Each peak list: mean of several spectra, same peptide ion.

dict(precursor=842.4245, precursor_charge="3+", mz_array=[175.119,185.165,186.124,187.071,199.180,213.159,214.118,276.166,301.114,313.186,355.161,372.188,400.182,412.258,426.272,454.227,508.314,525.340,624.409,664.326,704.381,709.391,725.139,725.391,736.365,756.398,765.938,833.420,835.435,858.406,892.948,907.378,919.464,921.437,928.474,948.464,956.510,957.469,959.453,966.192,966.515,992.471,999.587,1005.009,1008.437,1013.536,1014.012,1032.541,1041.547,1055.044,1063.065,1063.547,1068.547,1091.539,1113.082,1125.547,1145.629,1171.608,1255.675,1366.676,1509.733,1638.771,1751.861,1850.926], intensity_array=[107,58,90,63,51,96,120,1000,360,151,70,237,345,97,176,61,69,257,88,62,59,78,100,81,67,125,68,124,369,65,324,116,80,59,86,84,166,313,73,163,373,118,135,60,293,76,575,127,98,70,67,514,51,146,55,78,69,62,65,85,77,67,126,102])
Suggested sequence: ADNVVLEN[Deamidated]GGRLDVLTGHTATN[Deamidated]TR
Reliability: 99%
PTMs: deamidation on N8 and deamidation on N22; Chemical formula: C104H173N33O40; Theoretical neutral mass: 2524.2518 Da; Share of listed intensity explained: 56%; Source protein: Antigen 43 (flu, P39180); Species: Escherichia coli
Labelled peaks: 175.119 y1 | 185.165 VL-CO internal | 186.124 NV-CO internal | 187.071 b2 | 213.159 VL internal | 214.118 NV internal | 276.166 y2 | 301.114 b3 | 313.186 NVV internal | 372.188 a4 | 400.182 b4 | 426.272 NVVL internal | 664.326 y6 | 835.435 y16++ | 858.406 y8 | 892.948 y17++ | 948.464 y18-H2O++ | 957.469 y18++ | 959.453 y9 | 1005.009 y19-H2O++ | 1014.012 y19++ | 1063.547 y20++ | 1113.082 y21++ | 1125.547 b22++ | 1171.608 y11

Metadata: This one is from Escherichia coli. Fragmented using HCD.